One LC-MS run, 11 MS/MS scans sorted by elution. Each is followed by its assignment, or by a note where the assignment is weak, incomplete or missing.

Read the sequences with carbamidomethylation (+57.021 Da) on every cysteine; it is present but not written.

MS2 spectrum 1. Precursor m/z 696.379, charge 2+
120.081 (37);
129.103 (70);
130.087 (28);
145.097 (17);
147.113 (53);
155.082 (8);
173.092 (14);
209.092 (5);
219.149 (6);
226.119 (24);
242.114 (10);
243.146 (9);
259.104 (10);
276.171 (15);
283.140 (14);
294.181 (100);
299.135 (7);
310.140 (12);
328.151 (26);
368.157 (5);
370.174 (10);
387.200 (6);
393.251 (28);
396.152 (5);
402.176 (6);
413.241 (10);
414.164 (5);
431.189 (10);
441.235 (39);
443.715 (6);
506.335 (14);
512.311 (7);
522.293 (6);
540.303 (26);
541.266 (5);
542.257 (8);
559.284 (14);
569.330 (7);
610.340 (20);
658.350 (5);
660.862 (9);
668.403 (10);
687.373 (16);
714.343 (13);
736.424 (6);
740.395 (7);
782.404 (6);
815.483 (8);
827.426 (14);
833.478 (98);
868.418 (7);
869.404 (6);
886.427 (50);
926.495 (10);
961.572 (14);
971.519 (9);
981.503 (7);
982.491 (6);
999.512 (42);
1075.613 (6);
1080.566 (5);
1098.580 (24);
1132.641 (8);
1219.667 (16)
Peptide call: ATSGNKPTEIVFK 99%
Modifications: none | Matched intensity: 83%
Assignments:
imm F	120.081
y1-18	129.103
y1-17	130.087
a2	145.097
y1	147.113
b2-18	155.082
b2	173.092
b3-18	242.114
int(NK)	243.146
int(SGN)	259.104
y2-18	276.171
y2	294.181
b4-18	299.135
int(PTE-18)	310.140
int(PTE)	328.151
int(SGNK)	387.200
y3	393.251
b5-17	414.164
b5	431.189
int(PTEI)	441.235
b9^2	443.715
y4	506.335
int(PTEIV)	540.303
b6-17	542.257
b6	559.284
y11^2	610.340
y12^2	660.862
precursor-18^2	687.373
y6	736.424
y7	833.478
b9-18	868.418
b9-17	869.404
b9	886.427
y8	961.572
a10	971.519
b10-18	981.503
b10-17	982.491
b10	999.512
y9	1075.613
b11-18	1080.566
b11	1098.580
y10	1132.641
y11	1219.667

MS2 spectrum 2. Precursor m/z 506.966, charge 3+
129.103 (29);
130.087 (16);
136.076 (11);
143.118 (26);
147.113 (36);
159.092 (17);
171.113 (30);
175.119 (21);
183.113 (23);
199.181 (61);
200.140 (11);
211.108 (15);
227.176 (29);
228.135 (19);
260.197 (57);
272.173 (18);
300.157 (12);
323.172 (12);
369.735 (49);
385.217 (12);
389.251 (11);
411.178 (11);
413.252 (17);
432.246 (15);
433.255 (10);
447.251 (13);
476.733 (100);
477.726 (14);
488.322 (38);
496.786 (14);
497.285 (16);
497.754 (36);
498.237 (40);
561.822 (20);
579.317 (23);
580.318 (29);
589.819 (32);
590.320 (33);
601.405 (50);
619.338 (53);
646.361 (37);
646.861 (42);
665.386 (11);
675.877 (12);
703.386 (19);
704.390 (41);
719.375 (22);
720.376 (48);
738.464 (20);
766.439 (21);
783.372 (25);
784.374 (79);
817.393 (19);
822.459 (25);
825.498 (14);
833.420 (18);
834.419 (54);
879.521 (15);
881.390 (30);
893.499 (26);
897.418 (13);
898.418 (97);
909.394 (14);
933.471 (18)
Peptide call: LLLGEVAGEHVKPR as its M+1 isotope 95%
Modifications: none | Matched intensity: 20%
Assignments:
y1	175.119
a2	199.181
b2	227.176
y2	272.173
y8^2	447.251
y9^2	496.786
y9^2+i	497.285
y11^2	589.819
y11^2+i	590.320
y12^2	646.361
y12^2+i	646.861
y7	822.459
y8	893.499

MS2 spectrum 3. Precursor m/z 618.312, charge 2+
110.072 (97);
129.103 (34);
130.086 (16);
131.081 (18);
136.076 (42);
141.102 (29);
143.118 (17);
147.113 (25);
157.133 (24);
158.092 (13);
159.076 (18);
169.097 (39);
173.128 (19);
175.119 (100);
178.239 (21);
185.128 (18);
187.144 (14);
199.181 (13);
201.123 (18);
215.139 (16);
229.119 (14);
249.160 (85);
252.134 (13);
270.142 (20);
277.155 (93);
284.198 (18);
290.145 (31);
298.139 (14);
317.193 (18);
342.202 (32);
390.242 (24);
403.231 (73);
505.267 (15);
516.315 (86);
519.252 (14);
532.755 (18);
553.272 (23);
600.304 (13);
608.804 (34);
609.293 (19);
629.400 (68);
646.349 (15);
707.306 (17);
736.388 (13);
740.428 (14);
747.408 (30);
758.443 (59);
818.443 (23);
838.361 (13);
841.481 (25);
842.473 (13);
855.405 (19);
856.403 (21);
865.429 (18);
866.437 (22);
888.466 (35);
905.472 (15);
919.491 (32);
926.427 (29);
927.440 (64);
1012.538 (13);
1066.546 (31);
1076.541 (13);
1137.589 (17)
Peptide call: GTGNM(ox)ELILDR as its M+1 isotope 99%
Modifications: oxidation on M5 | Matched intensity: 34%
Assignments:
a2	131.081
y1-17	158.092
b2	159.076
y1	175.119
y2	290.145
int(ILD)	342.202
y3	403.231
y4	516.315
precursor-18^2	608.804
precursor-17^2	609.293
y5	629.400
y6-18	740.428
y6	758.443
y7-64	841.481
y7	905.472
y9-64	1012.538
y9	1076.541

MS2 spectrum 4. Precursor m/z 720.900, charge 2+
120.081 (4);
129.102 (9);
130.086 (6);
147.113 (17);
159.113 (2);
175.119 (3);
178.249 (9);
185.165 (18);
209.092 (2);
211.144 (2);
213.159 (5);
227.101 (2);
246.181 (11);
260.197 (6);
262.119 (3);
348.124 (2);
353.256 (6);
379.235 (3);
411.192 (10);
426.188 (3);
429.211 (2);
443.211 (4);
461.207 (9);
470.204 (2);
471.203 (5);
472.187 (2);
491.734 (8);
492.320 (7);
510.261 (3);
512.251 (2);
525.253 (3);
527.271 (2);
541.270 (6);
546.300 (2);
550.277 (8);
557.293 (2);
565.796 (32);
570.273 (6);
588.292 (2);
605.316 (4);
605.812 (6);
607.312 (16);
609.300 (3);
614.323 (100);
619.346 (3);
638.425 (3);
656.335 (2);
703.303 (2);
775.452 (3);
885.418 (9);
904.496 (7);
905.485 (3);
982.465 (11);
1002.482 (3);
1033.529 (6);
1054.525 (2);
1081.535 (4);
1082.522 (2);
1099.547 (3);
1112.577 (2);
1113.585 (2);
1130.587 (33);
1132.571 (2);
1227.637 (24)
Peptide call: LVPPEERPFEVK as its M+1 isotope 99%
Modifications: none | Matched intensity: 62%
Assignments:
imm F	120.081
y1-18	129.102
y1-17	130.086
y1	147.113
a2	185.165
int(PE-18)	209.092
b2	213.159
int(PE)	227.101
y2	246.181
y9^2	565.796
y10-18^2	605.316
y10-17^2	605.812
int(PPEER)	609.300
y10^2	614.323
y5	619.346
y6	775.452
y7	904.496
y8	1033.529
y9-18	1112.577
y9-18+i	1113.585
y9	1130.587
y10	1227.637

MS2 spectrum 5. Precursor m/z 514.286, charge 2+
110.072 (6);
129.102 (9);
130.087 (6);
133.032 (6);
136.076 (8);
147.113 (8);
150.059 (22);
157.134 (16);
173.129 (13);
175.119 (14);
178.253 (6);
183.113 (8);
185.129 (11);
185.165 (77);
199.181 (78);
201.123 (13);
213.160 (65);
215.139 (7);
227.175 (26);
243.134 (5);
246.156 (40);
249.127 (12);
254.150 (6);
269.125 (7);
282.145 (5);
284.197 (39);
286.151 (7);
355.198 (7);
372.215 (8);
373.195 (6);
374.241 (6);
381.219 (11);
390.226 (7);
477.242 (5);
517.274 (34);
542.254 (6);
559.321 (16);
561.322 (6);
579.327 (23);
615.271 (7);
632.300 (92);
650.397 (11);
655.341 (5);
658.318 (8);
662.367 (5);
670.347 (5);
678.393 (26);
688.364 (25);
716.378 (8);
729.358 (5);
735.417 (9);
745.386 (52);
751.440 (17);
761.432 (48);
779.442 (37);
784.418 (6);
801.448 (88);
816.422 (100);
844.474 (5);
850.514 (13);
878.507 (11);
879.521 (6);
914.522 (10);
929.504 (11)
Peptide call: ERPPVVTVM 99%
Modifications: none | Matched intensity: 18%
Assignments:
y1	150.059
y2	249.127
b2-17	269.125
b2	286.151
b7-18^2	381.219
b7^2	390.226
b5	579.327
a6	650.397
b6	678.393
b7-18	761.432
b7	779.442
a8	850.514
b8	878.507

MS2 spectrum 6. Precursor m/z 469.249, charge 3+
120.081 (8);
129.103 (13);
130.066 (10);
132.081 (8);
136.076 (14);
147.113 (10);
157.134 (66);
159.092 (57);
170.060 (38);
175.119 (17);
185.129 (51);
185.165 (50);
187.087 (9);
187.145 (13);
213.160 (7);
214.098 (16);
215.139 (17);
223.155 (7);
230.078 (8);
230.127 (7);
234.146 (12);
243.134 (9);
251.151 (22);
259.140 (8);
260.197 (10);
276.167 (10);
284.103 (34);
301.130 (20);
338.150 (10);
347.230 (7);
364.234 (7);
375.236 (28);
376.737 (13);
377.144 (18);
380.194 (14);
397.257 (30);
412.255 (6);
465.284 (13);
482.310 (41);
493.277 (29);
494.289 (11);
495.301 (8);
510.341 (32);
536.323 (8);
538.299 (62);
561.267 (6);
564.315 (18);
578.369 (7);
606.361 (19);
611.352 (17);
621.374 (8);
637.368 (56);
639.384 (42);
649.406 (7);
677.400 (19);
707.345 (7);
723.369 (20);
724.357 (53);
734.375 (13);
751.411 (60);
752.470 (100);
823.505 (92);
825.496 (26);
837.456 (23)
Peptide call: unknown

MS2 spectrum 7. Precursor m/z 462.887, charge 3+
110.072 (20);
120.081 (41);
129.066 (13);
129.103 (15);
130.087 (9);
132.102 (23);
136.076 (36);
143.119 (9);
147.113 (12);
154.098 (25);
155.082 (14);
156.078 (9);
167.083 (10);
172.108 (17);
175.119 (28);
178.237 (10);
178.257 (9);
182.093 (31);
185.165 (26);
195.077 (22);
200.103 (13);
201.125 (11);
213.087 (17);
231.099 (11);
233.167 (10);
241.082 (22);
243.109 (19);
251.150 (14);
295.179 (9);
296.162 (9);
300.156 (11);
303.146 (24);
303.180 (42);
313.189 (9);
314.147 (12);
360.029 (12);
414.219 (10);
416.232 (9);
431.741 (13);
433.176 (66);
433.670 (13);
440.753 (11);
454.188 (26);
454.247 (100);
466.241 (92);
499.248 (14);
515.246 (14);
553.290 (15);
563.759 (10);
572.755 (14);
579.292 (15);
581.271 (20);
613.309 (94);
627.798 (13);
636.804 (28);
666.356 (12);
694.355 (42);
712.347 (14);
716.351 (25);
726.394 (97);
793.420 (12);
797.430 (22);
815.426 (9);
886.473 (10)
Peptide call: EEGGQAVYHLHF 95%
Modifications: none | Matched intensity: 16%
Assignments:
imm H	110.072
imm F	120.081
imm Y	136.076
a2	231.099
b2-18	241.082
y2	303.146
y3	416.232
y8-17^2	499.248
y4	553.290
y5	716.351
y6	815.426
y7	886.473

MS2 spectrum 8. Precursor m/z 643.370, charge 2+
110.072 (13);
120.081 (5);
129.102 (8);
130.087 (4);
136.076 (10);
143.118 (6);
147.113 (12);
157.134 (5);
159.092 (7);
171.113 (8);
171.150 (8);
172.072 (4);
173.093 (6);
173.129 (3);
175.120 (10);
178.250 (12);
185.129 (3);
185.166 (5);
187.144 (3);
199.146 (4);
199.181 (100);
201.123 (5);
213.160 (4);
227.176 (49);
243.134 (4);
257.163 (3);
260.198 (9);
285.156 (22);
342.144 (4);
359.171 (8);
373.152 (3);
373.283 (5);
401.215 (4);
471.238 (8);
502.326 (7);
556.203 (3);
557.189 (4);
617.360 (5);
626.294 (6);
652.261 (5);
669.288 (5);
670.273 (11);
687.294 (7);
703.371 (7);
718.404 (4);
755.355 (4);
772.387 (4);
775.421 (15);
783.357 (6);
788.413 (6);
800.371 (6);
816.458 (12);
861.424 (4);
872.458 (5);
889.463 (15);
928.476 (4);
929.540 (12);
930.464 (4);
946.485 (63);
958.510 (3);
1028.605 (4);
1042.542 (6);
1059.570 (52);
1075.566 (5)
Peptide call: LIIGNGTDEILK 99%
Modifications: none | Matched intensity: 60%
Assignments:
y1-18	129.102
y1-17	130.087
int(IG-28)	143.118
y1	147.113
int(IG)	171.113
int(GN)	172.072
a2	199.181
b2	227.176
int(EI)	243.134
y2	260.198
int(IGN)	285.156
y3	373.283
y4	502.326
y6	718.404
y7	775.421
y8	889.463
y9-18	928.476
y9	946.485
y10-17	1042.542
y10	1059.570

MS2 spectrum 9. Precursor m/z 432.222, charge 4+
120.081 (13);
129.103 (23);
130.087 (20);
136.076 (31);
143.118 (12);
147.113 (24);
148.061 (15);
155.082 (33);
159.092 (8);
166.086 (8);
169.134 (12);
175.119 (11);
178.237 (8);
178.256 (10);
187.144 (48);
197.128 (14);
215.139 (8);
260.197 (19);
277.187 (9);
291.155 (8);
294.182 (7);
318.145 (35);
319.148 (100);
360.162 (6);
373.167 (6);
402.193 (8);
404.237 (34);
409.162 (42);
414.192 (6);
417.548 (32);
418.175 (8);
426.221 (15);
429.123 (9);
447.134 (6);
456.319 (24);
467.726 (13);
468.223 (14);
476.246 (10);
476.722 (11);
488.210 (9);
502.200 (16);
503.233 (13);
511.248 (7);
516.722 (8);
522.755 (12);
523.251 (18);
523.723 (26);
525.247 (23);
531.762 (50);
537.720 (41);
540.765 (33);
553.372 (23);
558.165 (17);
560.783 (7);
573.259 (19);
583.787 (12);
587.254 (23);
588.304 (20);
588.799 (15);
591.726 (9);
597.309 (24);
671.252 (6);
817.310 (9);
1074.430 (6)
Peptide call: LHGQEVDWAVPPVIK plus a calcium ion in place of two protons (+37.947 Da), site not determined 90%
Assignments:
y1-18	129.103
y1-17	130.087
y1	147.113
imm W	159.092
y2	260.197
y5^2	277.187
int(VPP)	294.182
b7^2	409.162
y4	456.319
b8^2	502.200
y9-17^2	523.251
b9^2	537.720
y5	553.372
b10^2	587.254
b7	817.310
b9	1074.430

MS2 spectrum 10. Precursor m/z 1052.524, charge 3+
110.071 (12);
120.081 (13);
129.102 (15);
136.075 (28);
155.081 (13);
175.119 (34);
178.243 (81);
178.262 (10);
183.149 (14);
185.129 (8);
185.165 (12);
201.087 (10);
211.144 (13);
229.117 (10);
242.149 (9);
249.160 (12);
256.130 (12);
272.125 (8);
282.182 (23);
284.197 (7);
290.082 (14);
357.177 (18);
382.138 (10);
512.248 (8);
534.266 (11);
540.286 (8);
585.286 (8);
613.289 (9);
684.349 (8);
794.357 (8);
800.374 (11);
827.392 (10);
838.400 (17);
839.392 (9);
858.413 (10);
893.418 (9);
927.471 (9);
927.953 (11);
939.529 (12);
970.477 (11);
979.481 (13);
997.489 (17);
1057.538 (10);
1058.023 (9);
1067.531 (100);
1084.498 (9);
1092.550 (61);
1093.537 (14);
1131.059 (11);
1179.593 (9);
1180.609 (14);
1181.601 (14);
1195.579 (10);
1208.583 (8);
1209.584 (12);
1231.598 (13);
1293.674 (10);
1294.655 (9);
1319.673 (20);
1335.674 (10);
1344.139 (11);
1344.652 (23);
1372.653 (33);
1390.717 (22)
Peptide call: YLPGTEVEVDAVSDGETVLIPGIMEHVER as its M+1 isotope 90%
Modifications: none | Matched intensity: 26%
Assignments:
imm H	110.071
imm Y	136.075
y1	175.119
a2	249.160
int(PGT)	256.130
y9^2	534.266
y4	540.286
y6	800.374
y8	970.477
y9	1067.531
y10	1180.609
y11	1293.674

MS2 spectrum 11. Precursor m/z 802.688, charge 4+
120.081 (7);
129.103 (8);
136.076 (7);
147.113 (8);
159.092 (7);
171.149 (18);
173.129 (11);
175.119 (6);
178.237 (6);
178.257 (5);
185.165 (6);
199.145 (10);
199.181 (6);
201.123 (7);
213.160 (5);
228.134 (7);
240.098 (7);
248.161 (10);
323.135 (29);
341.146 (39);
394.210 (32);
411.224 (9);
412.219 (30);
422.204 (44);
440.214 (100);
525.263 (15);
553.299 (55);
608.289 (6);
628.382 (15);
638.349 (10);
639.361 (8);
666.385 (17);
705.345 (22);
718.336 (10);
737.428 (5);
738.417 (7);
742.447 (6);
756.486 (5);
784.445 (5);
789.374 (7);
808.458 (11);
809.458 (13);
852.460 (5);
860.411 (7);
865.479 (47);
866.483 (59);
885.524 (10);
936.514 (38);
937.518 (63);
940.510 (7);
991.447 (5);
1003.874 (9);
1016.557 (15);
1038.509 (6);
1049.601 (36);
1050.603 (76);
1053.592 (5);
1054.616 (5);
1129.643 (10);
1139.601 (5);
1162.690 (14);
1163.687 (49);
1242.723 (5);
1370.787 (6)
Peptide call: VVLLDRDELN(deam)GGEEALIQLLMEKPVVASR 80%; else something else 20%
Assignments:
a2	171.149
y1	175.119
b2	199.145
y6	628.382
y13^2	742.447
y7	756.486
y8	885.524
b8	940.510
y27^3	1003.874
y9	1016.557
b9	1053.592
y10	1129.643
y11	1242.723
y12	1370.787

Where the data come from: The sample material stems from Moorella thermoacetica ATCC 39073. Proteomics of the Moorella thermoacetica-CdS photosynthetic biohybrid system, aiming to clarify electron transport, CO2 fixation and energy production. Sample details: strain: ATCC 39073. Digestion enzyme: trypsin. Spectra were recorded on Orbitrap Fusion Lumos using HCD fragmentation.